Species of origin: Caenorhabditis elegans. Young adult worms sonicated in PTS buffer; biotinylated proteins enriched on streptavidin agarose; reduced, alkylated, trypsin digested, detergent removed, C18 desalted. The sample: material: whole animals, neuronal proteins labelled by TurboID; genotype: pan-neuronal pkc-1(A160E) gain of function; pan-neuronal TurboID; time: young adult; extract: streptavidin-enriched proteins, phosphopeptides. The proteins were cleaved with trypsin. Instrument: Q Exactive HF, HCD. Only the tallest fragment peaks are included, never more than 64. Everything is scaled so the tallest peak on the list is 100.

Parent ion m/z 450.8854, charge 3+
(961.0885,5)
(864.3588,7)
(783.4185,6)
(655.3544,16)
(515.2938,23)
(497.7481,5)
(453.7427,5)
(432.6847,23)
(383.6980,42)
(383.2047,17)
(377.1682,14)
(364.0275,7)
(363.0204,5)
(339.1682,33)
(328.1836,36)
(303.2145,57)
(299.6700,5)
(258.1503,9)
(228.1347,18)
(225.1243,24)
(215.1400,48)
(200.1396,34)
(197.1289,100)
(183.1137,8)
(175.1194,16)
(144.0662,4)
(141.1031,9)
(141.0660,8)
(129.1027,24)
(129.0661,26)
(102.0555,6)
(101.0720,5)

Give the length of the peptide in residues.
Number of residues: 11.

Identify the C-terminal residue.
Residue: arginine (R).

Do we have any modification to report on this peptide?
Yes, the peptide carries phosphorylation on T7.

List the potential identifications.
#1 EINLQGT[+79.9663]PDKR	99%

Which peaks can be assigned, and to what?
imm(Q) at 101.07, a1 at 102.06, y1 at 175.12, IN-28 internal at 200.14, a2 at 215.14, b2-18 at 225.12, IN internal at 228.13, y4^2 at 258.15, y5-98^2 at 299.67, y2 at 303.21, y6-98^2 at 328.18, b3-18 at 339.17, y6^2 at 377.17, y7-17^2 at 432.68, y4 at 515.29, y6-98 at 655.35, y7-98 at 783.42, y7-17 at 864.36

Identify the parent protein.
Progestin and adipoQ receptor-like protein 1 (paqr-1, Q94177), residues 118 to 128.

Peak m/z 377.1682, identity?
The ion at m/z 377.1682 is y6^2, corresponding to the last 6 residues (GTPDKR), charge 2+.

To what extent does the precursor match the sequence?
By calculation the m/z is 450.8853, which means an error of +0.2 ppm.

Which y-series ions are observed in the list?
y1, y2, y4 and y6.